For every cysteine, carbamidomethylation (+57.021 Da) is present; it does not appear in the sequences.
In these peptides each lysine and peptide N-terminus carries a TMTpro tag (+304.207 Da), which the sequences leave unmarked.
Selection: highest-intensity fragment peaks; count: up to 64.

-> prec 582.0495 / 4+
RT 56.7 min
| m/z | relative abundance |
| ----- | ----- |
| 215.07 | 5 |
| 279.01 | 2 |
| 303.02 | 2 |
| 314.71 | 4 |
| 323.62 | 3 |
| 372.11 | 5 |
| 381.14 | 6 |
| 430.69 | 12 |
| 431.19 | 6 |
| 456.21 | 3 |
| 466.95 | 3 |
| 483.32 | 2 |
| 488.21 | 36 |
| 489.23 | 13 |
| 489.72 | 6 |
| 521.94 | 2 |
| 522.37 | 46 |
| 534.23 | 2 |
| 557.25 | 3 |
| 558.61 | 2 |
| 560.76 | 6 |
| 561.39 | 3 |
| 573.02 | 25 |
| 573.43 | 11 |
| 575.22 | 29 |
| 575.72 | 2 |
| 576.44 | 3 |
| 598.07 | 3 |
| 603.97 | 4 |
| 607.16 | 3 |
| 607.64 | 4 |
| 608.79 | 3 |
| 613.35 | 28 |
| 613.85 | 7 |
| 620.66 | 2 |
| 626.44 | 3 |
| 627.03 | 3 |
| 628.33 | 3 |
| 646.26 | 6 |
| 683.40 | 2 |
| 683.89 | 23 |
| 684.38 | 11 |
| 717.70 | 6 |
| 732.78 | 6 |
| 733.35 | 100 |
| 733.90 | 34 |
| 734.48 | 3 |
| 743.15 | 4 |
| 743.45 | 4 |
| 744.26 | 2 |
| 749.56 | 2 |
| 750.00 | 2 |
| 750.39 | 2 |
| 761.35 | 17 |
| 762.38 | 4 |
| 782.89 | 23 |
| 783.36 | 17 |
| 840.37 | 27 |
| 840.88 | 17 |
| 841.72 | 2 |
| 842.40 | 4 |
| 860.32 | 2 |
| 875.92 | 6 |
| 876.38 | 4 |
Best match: GGDPVEAHADLVVDASGQQR 0.99
Modified residues: only the fixed ones
Molecular formula: C91[13C]7H158N28[15N]2O35
Intensity explained: 58%
Source protein: FAD-binding protein (KY5_6674, A0A291QJE3)
Position in protein: 150-169
Organism: Streptomyces formicae
Observed mass: 2324.169 Da
Order not shown by the fragments: G1-D3, P4-E6, A7-L11, Q18-R20
Identified fragments: 733.35 b12^2; 488.21 y4; 733.90 y14^2; 575.22 y5; 613.35 b4-18; 840.37 b14^2; 683.89 b11^2; 782.89 b13^2; 761.35 y7; 489.23 y4 iso1; 430.69 y8^2 or b6^2; 875.92 b15^2; 646.26 y6; 431.19 y3; 762.38 y7 iso1; 557.25 y5-18; 860.32 y8; 534.23 b3

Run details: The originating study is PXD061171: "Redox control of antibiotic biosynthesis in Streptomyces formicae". The sample originates from Streptomyces formicae. Sample conditions: material: whole-cell biomass; medium: SFM agar; time: 5 days growth. The peptides come from proteins digested with trypsin. Acquisition details: instrument Orbitrap Eclipse, fragmentation CID. Fragment masses are of low resolution, good to about 0.5 m/z.